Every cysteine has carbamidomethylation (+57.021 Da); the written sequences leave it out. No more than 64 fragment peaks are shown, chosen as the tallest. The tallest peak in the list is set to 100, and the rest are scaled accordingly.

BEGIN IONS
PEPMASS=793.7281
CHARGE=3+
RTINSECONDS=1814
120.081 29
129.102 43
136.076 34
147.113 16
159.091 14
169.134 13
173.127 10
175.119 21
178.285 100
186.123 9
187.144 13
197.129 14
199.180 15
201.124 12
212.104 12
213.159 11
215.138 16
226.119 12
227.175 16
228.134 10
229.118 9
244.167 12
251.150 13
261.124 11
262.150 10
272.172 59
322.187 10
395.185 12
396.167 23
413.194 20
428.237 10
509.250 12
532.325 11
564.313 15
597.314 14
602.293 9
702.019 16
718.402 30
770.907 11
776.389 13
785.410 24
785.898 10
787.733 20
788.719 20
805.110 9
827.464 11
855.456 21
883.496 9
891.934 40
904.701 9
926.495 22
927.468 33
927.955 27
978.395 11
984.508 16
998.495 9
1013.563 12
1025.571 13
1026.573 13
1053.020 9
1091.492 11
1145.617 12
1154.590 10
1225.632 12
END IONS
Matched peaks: imm F = 120.081; imm W = 159.091; y(1) = 175.119; y(2) = 272.172; HLA internal = 322.187; b(3)-H2O = 395.185; b(3)-NH3 = 396.167; b(3) = 413.194; y(6)++ = 428.237; b(4)-NH3 = 509.250; y(4) = 532.325; b(5) = 597.314; y(18)+++ = 702.019; y(5) = 718.402; prec-H2O+++ = 787.733; y(6) = 855.456; y(15)++ = 891.934; y(7) = 926.495; y(16)++ = 927.468; y(8) = 1025.571; y(8) iso1 = 1026.573; y(9) = 1154.590; y(10) = 1225.632
Peptide: QFHLAPVMDDAEVAHWFLPR
Match confidence: 99%
Mods: none
Chemical formula: C111H159N29O28S
Theoretical neutral mass: 2378.1630 Da
Precursor mass error: -0.2 ppm
Cleavages seen: 13 of 19
Protein match: Glycylpeptide N-tetradecanoyltransferase 2 (Nmt2, O70311)
Observed mass: 2378.162 Da
Residues the ladder does not order: Q1-F2, P6-D10, F17-L18

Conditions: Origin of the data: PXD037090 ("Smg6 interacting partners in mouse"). Sampled organism(s): Mus musculus. The study asks how the NMD endonuclease SMG6 acts in male germ cells and whether it links to the chromatoid body and the piRNA pathway. Testis lysates from adult mice were immunoprecipitated with anti-SMG6, anti-SMG7 or rabbit IgG control, and the bound proteins were identified by mass spectrometry. Sample details: material: chromatoid body from testis; genotype: control (Smg6 floxed, Ngn3-Cre negative); extract: DDX4 immunoprecipitation (chromatoid body isolation). Digestion: trypsin. Instrument used: LTQ Orbitrap Elite. Fragmentation used: HCD.